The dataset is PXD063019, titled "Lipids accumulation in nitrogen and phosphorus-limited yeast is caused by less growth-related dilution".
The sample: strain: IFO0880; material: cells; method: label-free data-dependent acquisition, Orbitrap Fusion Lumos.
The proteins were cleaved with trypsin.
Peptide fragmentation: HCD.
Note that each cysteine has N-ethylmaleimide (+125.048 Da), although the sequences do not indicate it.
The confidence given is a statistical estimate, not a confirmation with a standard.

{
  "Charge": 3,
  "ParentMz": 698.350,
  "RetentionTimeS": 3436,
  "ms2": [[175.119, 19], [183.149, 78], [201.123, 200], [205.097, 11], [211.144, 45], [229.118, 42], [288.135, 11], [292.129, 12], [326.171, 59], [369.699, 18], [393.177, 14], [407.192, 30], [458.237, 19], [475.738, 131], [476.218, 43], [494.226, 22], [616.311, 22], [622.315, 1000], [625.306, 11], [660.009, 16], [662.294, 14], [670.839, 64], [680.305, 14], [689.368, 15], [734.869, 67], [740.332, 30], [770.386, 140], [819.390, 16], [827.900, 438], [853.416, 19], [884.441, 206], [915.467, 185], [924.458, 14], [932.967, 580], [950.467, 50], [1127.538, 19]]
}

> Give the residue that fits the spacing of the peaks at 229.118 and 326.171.
Between the peaks lies a gap of 97.053, matching proline (P), for which the residue mass is 97.053.

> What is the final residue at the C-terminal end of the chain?
Arginine (R).

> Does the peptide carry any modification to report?
No, nothing to report.

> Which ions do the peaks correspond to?
  175.119 y1 +R
  689.368 y5
  915.467 y7 +PE
  458.237 y7²⁺
  1127.538 y9 +PD
  670.839 y11²⁺ +GR
  734.869 y12²⁺ +Q
  770.386 y13²⁺ +A
  827.900 y14²⁺ +D
  884.441 y15²⁺ +L
  932.967 y16²⁺ +P
  622.315 y16³⁺
  660.009 y17³⁺ +L
  229.118 b2 +DL
  326.171 b3 +P
  819.390 y14-NH3²⁺
  924.458 y16-NH3²⁺
  201.123 a2
  183.149 internal-LP-CO
  211.144 internal-LP

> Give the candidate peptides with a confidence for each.
DLPLDAQGRPDPETYLHR
Confidence: secure